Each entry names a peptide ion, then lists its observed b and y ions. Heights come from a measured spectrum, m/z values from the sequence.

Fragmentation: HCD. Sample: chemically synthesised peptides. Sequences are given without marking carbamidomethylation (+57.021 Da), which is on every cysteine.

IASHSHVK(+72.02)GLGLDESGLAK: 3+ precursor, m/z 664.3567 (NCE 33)
147.113[38.28] y1
185.128[28.64] b2
218.150[29.71] y2
272.160[5.65] b3
317.159[8.21] b6++
331.234[4.74] y3
366.693[4.69] b7++
388.255[19.58] y4
409.219[7.46] b4
466.751[29.05] b8++
475.287[23.71] y5
495.262[51.46] b9++
496.251[6.72] b5
551.804[10.11] b10++
580.315[25.83] b11++
604.330[27.91] y6
630.346[7.69] y12++
633.310[44.70] b6
694.370[5.49] b13++
719.357[55.86] y7
732.379[29.96] b7
791.925[10.15] y15++
802.407[5.34] b15++
830.918[13.73] b16++
832.441[20.28] y8
860.455[13.94] y16++
889.463[100.00] y9
903.971[14.87] y17++
932.495[9.19] b8
939.489[24.58] y18++
989.516[26.25] b9
1002.547[19.86] y10
1059.568[65.92] y11
1102.600[7.98] b10
1159.622[9.00] b11
1259.684[25.10] y12
1358.753[7.20] y13
1495.812[7.93] y14

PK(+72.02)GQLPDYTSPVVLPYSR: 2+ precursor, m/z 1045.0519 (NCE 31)
175.119[15.97] y1
262.151[8.81] y2
298.176[63.38] b2
355.198[25.68] b3
425.214[4.50] y3
483.256[76.81] b4
522.267[78.37] y4
536.769[0.25] b9++
596.340[78.27] b5
635.351[39.04] y5
678.346[2.37] b12++
693.393[3.66] b6
734.420[11.44] y6
747.385[4.08] y13++
803.927[3.25] y14++
808.420[11.78] b7
833.488[1.74] y7
867.957[0.53] y15++
930.541[22.12] y8
971.483[3.71] b8
1017.573[16.52] y9
1072.531[4.95] b9
1118.620[15.38] y10
1159.563[5.24] b10
1256.616[0.36] b11
1281.684[13.31] y11
1355.684[1.06] b12
1396.711[7.03] y12
1454.753[6.61] b13
1493.763[100.00] y13
1567.837[3.21] b14
1606.848[7.31] y14
1734.906[1.99] y15
1791.928[13.18] y16
1914.985[0.43] b17

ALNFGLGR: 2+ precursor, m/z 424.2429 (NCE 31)
175.119[9.08] y1
185.128[36.35] b2
232.140[10.89] y2
275.161[0.82] y5++
299.171[11.99] b3
332.182[2.89] y6++
345.224[8.95] y3
388.724[1.48] y7++
402.246[54.88] y4
446.240[0.93] b4
503.261[0.67] b5
549.314[40.67] y5
616.345[0.19] b6
663.357[100.00] y6
776.441[2.54] y7

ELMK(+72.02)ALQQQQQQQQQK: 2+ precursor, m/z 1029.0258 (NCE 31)
147.113[27.20] y1
243.134[62.45] b2
275.171[20.50] y2
374.174[7.07] b3
403.230[42.53] y3
522.265[3.23] y8++
531.289[68.70] y4
574.291[40.84] b4
645.328[96.19] b5
650.324[9.06] y10++
659.347[88.53] y5
706.866[22.58] y11++
742.384[9.37] y12++
758.412[43.38] b6
787.406[56.01] y6
842.442[8.32] y13++
886.470[32.03] b7
907.963[3.34] y14++
915.464[100.00] y7
1014.529[1.16] b8
1043.523[68.70] y8
1142.587[8.96] b9
1171.581[77.98] y9
1270.646[5.21] b10
1299.640[77.98] y10
1412.724[94.63] y11
1483.761[75.05] y12
1683.877[3.00] y13
1814.918[1.82] y14

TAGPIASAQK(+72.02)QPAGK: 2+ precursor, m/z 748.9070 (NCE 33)
147.113[7.78] y1
173.092[15.31] b2
204.134[17.90] y2
230.114[6.45] b3
275.171[9.96] y3
327.166[4.04] b4
372.224[100.00] y4
440.250[6.40] b5
500.283[11.04] y5
511.287[3.99] b6
634.354[9.58] y12++
647.344[8.86] b13++
662.865[5.51] y13++
700.399[13.60] y6
828.457[13.12] y7
899.495[20.65] y8
986.527[68.85] y9
1057.564[74.22] y10
1170.648[10.46] y11
1267.700[4.39] y12
1324.722[7.92] y13

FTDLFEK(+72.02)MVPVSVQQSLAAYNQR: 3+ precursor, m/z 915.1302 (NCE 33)
175.119[12.29] y1
249.123[4.72] b2
303.178[7.06] y2
364.150[18.85] b3
417.220[24.41] y3
418.225[4.38] y7++
477.234[30.62] b4
580.284[49.24] y4
624.303[7.91] b5
639.333[9.86] y11++
651.321[66.80] y5
690.349[1.28] b11++
722.358[100.00] y6
753.345[9.88] b6
780.910[9.70] y14++
835.442[46.51] y7
922.474[80.08] y8
953.461[16.69] b7
1050.533[58.45] y9
1084.502[24.16] b8
1178.591[43.48] y10
1183.570[22.19] b9
1277.660[7.20] y11
1364.692[20.97] y12
1463.760[3.21] y13
1560.813[18.37] y14

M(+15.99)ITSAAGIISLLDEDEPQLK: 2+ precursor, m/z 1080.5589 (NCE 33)
147.113[20.19] y1
260.197[17.13] y2
261.127[45.92] b2
362.174[28.66] b3
485.308[100.00] y4
614.351[32.42] y5
648.302[7.41] b7
729.378[7.90] y6
761.386[11.79] b8
858.420[28.03] y7
973.447[27.56] y8
1086.531[20.10] y9
1199.615[16.32] y10
1286.647[47.80] y11
1399.731[43.58] y12
1512.816[54.54] y13
1569.837[24.35] y14

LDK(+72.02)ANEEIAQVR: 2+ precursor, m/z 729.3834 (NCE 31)
175.119[100.00] y1
229.118[19.65] b2
274.187[15.55] y2
358.208[0.94] y6++
402.246[25.02] y3
429.234[51.90] b3
473.283[43.73] y4
500.271[8.17] b4
586.367[24.11] y5
615.328[11.10] y10++
642.328[0.94] b11++
715.410[50.54] y6
743.357[3.56] b6
844.452[27.22] y7
958.495[89.55] y8
1029.532[75.44] y9
1229.648[10.50] y10
1344.675[1.40] y11

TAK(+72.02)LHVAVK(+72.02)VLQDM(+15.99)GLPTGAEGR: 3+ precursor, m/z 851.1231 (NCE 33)
173.092[5.60] b2
175.119[39.16] y1
232.140[11.15] y2
344.175[10.46] y7++
489.242[12.21] y5
546.824[36.82] b9++
596.358[18.81] b10++
687.342[100.00] y7
722.420[14.67] b6
793.457[8.26] b7
800.426[8.92] y8
857.448[52.69] y9
892.525[20.08] b8
1092.641[32.18] b9
1191.710[20.57] b10

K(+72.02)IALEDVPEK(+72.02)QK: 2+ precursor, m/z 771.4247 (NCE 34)
147.113[6.51] y1
275.171[5.34] y2
314.207[34.35] b2
385.245[42.99] b3
475.287[14.73] y3
498.329[4.06] b4
604.330[3.74] y4
701.383[100.00] y5
800.451[24.46] y6
915.478[19.82] y7
1044.521[30.13] y8
1157.605[19.49] y9
1228.642[54.20] y10
1341.726[5.40] y11

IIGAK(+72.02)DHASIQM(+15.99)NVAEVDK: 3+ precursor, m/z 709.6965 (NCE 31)
147.113[22.52] y1
227.175[36.08] b2
262.140[22.73] y2
278.179[0.70] b5++
284.197[8.50] b3
335.692[1.75] b6++
355.234[2.86] b4
361.208[19.97] y3
483.256[1.11] b9++
490.251[10.70] y4
525.250[9.55] y9++
561.288[14.56] y5
625.308[3.68] y11++
660.356[9.27] y6
670.377[1.19] b6
677.345[4.36] b12++
729.356[13.43] y13++
734.367[7.71] b13++
774.399[10.92] y7
783.901[4.95] b14++
786.870[0.37] y14++
819.419[1.64] b15++
878.473[0.65] b8
886.928[3.69] y15++
921.435[12.95] y8
922.446[9.36] y16++
933.475[12.25] b17++
950.957[100.00] y17++
965.505[10.50] b9
1007.499[23.49] y18++
1049.493[17.65] y9
1078.589[0.33] b10
1162.577[0.49] y10
1249.609[4.49] y11
1320.646[10.31] y12
1457.705[2.02] y13
1572.732[1.39] y14

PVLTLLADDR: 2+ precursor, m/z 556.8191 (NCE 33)
175.119[31.35] y1
197.128[65.97] b2
290.146[37.92] y2
295.151[2.17] y5++
310.213[18.10] b3
402.217[1.17] y7++
405.173[4.07] y3
411.260[7.21] b4
476.210[11.25] y4
524.344[1.81] b5
589.294[28.08] y5
702.378[25.95] y6
803.426[53.08] y7
916.510[100.00] y8
1015.578[18.64] y9

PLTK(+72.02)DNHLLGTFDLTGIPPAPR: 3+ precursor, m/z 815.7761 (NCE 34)
175.119[22.29] y1
211.144[19.24] b2
220.634[3.73] y4++
269.161[22.02] y5++
272.172[8.26] y2
312.192[3.51] b3
439.722[18.49] b7++
440.262[19.13] y4
496.264[7.69] b8++
512.308[2.63] b4
537.314[100.00] y5
581.317[3.94] b10++
627.335[3.20] b5
631.841[3.54] b11++
650.398[7.95] y6
705.375[2.89] b12++
707.420[29.83] y7
741.378[4.15] b6
762.888[24.07] b13++
808.468[34.23] y8
819.430[2.58] b14++
878.437[12.45] b7
898.465[2.39] b16++
921.552[13.83] y9
991.521[9.63] b8
1036.579[11.16] y10
1104.605[12.74] b9
1118.092[2.88] y20++
1161.626[3.90] b10
1183.647[6.04] y11
1262.674[5.70] b11
1341.716[12.19] y13
1454.800[7.35] y14
1524.769[5.81] b13

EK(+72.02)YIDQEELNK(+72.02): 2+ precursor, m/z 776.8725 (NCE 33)
330.166[73.58] b2
493.229[27.47] b3
575.304[6.87] y4
606.313[2.89] b4
704.346[22.05] y5
832.405[31.67] y6
849.399[3.65] b6
947.432[100.00] y7
1060.516[69.14] y8
1223.579[94.97] y9